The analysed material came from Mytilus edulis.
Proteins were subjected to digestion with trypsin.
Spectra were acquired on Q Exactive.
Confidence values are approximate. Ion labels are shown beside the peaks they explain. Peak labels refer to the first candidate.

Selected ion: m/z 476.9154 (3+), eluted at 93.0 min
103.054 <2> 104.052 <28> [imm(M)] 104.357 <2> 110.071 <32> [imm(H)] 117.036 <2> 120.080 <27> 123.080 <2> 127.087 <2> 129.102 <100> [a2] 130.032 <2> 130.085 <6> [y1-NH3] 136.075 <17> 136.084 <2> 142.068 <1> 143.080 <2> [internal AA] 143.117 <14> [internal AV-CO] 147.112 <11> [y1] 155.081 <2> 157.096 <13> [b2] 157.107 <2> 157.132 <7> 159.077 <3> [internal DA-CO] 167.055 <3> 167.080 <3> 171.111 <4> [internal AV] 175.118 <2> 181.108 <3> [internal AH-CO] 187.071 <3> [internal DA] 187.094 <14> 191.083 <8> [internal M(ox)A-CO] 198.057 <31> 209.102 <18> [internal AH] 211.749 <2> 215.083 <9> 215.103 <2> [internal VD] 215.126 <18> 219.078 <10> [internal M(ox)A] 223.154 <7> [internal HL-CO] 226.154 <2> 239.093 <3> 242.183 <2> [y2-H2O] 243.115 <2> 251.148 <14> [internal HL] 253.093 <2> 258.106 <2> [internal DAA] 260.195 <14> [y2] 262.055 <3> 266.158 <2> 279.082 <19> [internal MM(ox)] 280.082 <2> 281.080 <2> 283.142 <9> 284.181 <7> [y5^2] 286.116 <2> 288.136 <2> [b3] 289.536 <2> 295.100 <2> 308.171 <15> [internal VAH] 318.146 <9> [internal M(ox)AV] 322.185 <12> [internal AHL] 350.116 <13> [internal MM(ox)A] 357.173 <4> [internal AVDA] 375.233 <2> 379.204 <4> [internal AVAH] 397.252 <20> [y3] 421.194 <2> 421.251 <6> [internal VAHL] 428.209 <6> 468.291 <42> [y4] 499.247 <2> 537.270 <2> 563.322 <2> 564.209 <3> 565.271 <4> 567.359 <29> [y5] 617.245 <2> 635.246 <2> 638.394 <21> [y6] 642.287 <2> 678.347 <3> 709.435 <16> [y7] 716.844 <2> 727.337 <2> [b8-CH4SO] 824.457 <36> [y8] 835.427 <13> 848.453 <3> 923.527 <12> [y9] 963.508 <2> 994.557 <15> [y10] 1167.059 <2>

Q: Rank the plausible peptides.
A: GVMM(ox)AVDAAVAHLK
Confidence in the match: 0.90
Alternative assignments: GVM(ox)MAVDAAVAHLK (prob. 0.10)
These differ only in where the modification sits.